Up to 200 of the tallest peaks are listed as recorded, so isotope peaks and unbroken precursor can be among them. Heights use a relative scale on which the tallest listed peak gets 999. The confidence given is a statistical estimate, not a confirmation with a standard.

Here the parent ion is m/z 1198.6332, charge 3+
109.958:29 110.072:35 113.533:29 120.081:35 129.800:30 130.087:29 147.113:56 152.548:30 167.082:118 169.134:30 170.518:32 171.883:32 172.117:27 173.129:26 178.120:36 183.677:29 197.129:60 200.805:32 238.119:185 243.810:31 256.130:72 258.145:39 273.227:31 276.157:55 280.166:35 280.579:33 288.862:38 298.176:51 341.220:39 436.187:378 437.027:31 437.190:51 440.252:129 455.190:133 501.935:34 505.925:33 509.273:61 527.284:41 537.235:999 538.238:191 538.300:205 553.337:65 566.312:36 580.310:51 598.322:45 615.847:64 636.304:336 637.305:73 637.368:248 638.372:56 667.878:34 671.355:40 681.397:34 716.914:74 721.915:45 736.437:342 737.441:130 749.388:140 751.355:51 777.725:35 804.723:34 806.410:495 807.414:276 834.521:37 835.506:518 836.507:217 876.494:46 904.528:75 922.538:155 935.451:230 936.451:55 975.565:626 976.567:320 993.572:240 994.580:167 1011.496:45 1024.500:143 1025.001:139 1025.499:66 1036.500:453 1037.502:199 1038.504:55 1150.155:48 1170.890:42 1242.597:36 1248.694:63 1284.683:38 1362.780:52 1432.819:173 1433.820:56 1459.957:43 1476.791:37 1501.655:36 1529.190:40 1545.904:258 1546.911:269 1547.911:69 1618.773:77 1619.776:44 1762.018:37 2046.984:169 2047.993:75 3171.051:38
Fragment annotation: 147.113 -> y1 +K; 276.157 -> y2 +E; 436.187 -> y3 +C(cam); 537.235 -> y4 +T; 636.304 -> y5 +V; 749.388 -> y6 +L; 806.410 -> y7 +G; 935.451 -> y8 +E; 1036.500 -> y9 +T; 130.087 -> y1-NH3; 258.145 -> y2-H2O; 238.119 -> internal SAP-H2O; 256.130 -> internal SAP; 280.166 -> internal PVT-H2O; 298.176 -> internal PVT; 440.252 -> internal PSAIA; 553.337 -> internal PSAIAL; 110.072 -> H immonium; 437.190 -> y3 isotope; 538.238 -> y4 isotope; 637.305 -> y5 isotope; 807.414 -> y7 isotope; 936.451 -> y8 isotope; 1037.502 -> y9 isotope; 1038.504 -> y9 2nd isotope
Match: (ac)-DGNKTVTHVVVVSAPSAIALPVTMKTEGLVTC(cam)EK
P(correct): 0.90
Next best: -
Formula: C156H265N41O51S2; Precursor error: -1.9 ppm; Share of listed intensity explained: 40%; Bond coverage: 9 of 33; Observed mass: 3592.878 Da; Order not fixed by the main ion series: D1-K25

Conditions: The biological material was derived from Homo sapiens. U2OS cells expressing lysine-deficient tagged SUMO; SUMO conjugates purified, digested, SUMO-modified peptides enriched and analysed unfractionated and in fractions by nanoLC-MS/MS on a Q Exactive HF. Recorded for this sample: strain: U2OS; material: cells; method: Q Exactive HF; fraction: F3. Peptides were fragmented with HCD.